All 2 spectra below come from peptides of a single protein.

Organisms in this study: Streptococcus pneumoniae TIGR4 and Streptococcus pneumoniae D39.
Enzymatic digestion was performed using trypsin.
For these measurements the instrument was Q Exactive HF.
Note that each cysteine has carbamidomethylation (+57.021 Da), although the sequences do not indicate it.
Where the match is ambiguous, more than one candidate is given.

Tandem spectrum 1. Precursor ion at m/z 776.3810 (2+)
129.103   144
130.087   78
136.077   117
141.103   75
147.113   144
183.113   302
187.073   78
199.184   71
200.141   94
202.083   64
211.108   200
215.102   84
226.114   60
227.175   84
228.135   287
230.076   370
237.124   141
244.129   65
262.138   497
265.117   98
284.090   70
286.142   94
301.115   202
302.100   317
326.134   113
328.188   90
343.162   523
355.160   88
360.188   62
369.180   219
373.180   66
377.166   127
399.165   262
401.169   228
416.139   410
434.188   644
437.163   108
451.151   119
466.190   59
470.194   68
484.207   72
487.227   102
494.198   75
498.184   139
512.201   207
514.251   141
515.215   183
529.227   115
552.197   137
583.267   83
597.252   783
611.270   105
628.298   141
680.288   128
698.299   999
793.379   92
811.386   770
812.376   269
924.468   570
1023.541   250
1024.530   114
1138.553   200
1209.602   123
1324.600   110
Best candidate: INDADVIITYGDDK (0.99)
Fragment ions:
129.103	y1-H2O
130.087	y1-NH3
136.077	imm Y
147.113	y1
187.073	internal DA
200.141	a2
202.083	internal ND-CO
211.108	b2-NH3
215.102	internal DV
227.175	internal II
228.135	b2
230.076	internal ND
237.124	internal TY-CO
244.129	y2-H2O
262.138	y2
265.117	internal TY
286.142	internal ADV
301.115	internal NDA
302.100	internal DAD
326.134	b3-NH3
328.188	internal DVI
343.162	b3
377.166	y3
401.169	internal DADV
416.139	internal NDAD
434.188	y4
512.201	b5-NH3
529.227	b5
597.252	y5
611.270	b6-NH3
628.298	b6
680.288	y6-H2O
698.299	y6
793.379	y7-H2O
811.386	y7
924.468	y8
1023.541	y9
1138.553	y10
1209.602	y11

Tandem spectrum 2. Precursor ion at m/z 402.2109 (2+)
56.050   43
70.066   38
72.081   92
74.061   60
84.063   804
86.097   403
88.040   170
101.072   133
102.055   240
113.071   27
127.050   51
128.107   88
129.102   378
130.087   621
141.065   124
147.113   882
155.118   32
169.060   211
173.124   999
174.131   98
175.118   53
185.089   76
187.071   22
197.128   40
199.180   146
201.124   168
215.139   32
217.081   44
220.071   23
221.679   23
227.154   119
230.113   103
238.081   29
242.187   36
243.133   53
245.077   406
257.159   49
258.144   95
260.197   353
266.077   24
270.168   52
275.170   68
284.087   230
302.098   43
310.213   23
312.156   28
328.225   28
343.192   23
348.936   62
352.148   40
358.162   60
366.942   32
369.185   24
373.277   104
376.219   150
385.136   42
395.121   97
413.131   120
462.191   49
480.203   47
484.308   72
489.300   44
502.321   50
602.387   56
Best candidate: EGDELIK (0.99)
Fragment ions:
86.097	imm L/I
88.040	imm D
102.055	a1
129.102	y1-H2O
130.087	y1-NH3
147.113	y1
169.060	b2-H2O
187.071	b2
242.187	y2-H2O
260.197	y2
284.087	b3-H2O
302.098	b3
358.162	internal DEL
373.277	y3
413.131	b4-H2O
484.308	y4-H2O
502.321	y4

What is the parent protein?
Iron-compound ABC transporter, iron compound-binding protein (SPD_0915, A0A0H2ZRN8, Streptococcus pneumoniae).

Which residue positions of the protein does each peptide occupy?
EGDELIK (178-184), INDADVIITYGDDK (267-280).

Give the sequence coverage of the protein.
Sequence coverage: 21/341 residues, 6%.